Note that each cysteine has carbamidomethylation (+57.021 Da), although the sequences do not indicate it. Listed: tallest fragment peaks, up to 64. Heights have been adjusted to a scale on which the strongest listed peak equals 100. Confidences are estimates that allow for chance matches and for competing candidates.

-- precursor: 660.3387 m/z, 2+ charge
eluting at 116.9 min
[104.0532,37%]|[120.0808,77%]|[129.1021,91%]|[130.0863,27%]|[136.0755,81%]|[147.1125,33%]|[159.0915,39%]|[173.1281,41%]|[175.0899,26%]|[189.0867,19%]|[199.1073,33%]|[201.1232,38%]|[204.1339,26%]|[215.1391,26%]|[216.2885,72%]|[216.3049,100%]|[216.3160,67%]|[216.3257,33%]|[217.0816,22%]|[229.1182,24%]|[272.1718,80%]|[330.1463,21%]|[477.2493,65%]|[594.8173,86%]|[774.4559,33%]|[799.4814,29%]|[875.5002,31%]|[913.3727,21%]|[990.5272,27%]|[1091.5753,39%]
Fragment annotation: y1 +K (147.1125) | y2 +G (204.1339) | y4 +CL (477.2493) | y7 +LAI (774.4559) | y8 +T (875.5002) | y9 +D (990.5272) | y10 +T (1091.5753) | y11^2 +P (594.8173) | b3 +MPT (330.1463) | y1-18 (129.1021) | y1-17 (130.0863) | imm(M) (104.0532)
Sequences that fit:
- MPTDTLAICLGK, probability 99%
Elemental formula: C56H98N14O18S2
Calculated monoisotopic mass: 1318.6625 Da
Precursor mass error: +0.3 ppm
Cleavages seen: 8 of 11
Observed mass: 1318.663 Da
Stretches of unproven order: L6-I8, C9-L10

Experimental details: The sample: organism: microbial mat metagenome (Epsilon- and Gammaproteobacteria); material: filamentous microbial biofilm; setting: shallow-water marine gas vent, about 3 m depth; extract: total protein, Laemmli buffer and urea, in-gel trypsin digest; method: label-free nanoLC-MS/MS, C18, Q Exactive HF, data-dependent acquisition. The enzyme used for digestion was trypsin.